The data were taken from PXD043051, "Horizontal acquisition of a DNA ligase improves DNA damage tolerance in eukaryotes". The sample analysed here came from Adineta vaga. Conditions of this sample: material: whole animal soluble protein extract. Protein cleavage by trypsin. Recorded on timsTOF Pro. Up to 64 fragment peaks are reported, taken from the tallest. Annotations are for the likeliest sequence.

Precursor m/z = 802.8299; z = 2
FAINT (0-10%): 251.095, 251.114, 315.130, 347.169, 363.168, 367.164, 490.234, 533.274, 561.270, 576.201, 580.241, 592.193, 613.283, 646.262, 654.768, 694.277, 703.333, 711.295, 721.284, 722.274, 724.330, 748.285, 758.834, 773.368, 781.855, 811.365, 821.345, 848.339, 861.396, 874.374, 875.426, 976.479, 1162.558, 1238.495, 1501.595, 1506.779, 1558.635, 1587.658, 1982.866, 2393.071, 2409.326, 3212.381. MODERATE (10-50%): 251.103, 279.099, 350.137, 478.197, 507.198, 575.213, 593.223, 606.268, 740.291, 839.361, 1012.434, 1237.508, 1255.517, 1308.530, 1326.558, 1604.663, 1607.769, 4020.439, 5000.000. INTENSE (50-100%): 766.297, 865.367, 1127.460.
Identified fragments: a2 at 251.10; b2 at 279.10; internal-AQD at 315.13; y3 at 347.17; b3 at 350.14; internal-YAQ at 363.17; b4 at 478.20; internal-QDFV at 490.23; y4 at 507.20; b5-H2O at 575.21; b5-NH3 at 576.20; b5 at 593.22; y5 at 606.27; b6-H2O at 722.27; b6 at 740.29; y6-H2O at 748.29; y6 at 766.30; a7 at 811.37; b7-H2O at 821.35; b7 at 839.36; y7-NH3 at 848.34; y7 at 865.37; y8 at 1012.43; y9 at 1127.46; y10-H2O at 1237.51; y10-NH3 at 1238.50; y10 at 1255.52; y11 at 1326.56
Hits:
- DYAQDFVC(cam)VC(cam)DGR	secure
PTMs: carbamidomethylation on C8 and carbamidomethylation on C10
Calculated monoisotopic mass: 1603.6395 Da
Mass error: +3.6 ppm
Matched intensity: 73%
Cleavages seen: 9 of 12
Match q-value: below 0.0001